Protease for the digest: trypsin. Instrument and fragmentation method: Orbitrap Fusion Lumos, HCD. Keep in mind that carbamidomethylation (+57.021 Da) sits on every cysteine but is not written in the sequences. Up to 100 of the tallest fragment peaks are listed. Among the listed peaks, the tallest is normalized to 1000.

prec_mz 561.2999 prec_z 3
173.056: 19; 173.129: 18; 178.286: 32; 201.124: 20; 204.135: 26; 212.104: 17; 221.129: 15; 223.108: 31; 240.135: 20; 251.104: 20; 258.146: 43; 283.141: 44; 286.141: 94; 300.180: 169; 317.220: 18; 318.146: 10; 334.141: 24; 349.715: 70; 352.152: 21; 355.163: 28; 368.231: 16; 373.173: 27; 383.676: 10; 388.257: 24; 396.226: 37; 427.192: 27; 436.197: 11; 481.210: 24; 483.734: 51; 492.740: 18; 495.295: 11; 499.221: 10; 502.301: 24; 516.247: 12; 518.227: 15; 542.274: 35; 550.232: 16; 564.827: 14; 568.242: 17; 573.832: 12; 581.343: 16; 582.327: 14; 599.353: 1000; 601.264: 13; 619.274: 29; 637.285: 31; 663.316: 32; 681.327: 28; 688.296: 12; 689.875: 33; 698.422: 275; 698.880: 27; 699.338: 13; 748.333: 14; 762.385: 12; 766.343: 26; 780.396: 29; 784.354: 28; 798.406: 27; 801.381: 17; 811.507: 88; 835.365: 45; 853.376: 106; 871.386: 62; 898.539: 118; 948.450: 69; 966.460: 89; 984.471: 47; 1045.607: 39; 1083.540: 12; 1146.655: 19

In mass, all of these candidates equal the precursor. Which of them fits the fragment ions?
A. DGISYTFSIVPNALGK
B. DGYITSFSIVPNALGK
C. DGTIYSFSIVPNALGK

Final answer: A, DGISYTFSIVPNALGK. b and y ions matched in the spectrum: 22 for A, 17 for B and 17 for C.

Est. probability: 99%
Annotated peaks:
mz,ion
173.056,b2
173.129,int IS-CO
201.124,int IS
204.135,y2
212.104,int PN
223.108,int SY-CO
251.104,int SY
258.146,a3
283.141,int PNA
286.141,b3
300.180,y6 2+
317.220,y3
334.141,int SYT-H2O
349.715,y7 2+
352.152,int SYT
355.163,b4-H2O
373.173,b4
388.257,y4
396.226,int PNAL
499.221,int SYTF
502.301,y5
518.227,b5-H2O
564.827,y11-H2O 2+
573.832,y11 2+
582.327,y6-NH3
599.353,y6
619.274,b6-H2O
637.285,b6
689.875,y13-H2O 2+
698.422,y7
698.880,y13 2+
766.343,b7-H2O
784.354,b7
811.507,y8
853.376,b8-H2O
871.386,b8
898.539,y9
966.460,b9-H2O
984.471,b9
1045.607,y10
1083.540,b10
1146.655,y11